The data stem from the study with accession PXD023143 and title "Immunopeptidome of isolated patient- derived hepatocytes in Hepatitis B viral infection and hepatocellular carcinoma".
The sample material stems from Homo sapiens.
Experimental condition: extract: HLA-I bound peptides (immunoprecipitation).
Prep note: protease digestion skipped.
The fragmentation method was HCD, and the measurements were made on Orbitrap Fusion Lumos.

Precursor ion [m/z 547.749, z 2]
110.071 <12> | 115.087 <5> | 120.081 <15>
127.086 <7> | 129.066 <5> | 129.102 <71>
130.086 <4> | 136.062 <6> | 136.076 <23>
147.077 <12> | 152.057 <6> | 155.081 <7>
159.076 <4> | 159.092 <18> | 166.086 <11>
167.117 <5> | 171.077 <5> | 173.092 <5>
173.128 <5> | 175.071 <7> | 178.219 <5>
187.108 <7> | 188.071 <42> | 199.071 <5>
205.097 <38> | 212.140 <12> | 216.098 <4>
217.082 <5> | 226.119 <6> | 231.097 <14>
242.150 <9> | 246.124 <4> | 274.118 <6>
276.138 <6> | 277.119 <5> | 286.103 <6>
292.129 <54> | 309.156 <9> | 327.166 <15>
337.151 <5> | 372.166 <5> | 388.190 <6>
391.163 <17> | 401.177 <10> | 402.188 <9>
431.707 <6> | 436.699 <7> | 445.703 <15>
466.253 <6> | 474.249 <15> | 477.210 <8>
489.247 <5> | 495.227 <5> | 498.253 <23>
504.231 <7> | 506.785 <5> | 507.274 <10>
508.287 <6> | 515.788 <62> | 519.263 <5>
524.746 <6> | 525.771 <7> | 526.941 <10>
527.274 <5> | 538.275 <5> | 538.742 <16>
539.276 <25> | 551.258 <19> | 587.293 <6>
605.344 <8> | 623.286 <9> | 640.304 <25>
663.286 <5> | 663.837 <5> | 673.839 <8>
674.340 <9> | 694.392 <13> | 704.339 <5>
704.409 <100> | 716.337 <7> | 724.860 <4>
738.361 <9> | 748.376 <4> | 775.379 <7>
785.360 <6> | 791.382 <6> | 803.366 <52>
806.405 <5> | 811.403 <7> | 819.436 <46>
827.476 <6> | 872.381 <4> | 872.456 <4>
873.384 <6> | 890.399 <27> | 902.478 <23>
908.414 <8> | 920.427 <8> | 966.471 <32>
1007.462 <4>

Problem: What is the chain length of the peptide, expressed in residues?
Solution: Residues: 9.

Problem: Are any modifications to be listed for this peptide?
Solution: The answer is no.

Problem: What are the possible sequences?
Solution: SSEKHAYSW
Confidence: 99%
Also possible: none close

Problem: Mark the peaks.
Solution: 110.071 -> imm. H, 136.076 -> imm. Y, 147.077 -> a2, 159.092 -> imm. W, 175.071 -> b2, 205.097 -> y1, 274.118 -> y2-H2O, 286.103 -> b3-H2O, 292.129 -> y2, 372.166 -> int HAY, 402.188 -> b7++, 436.699 -> b8-H2O++, 445.703 -> b8++, 495.227 -> y8-H2O++, 504.231 -> y8++, 538.742 -> precursor-H2O++, 551.258 -> b5-H2O, 640.304 -> b6, 663.286 -> y5, 785.360 -> b7-H2O, 791.382 -> y6, 803.366 -> b7, 872.381 -> b8-H2O, 890.399 -> b8, 920.427 -> y7, 1007.462 -> y8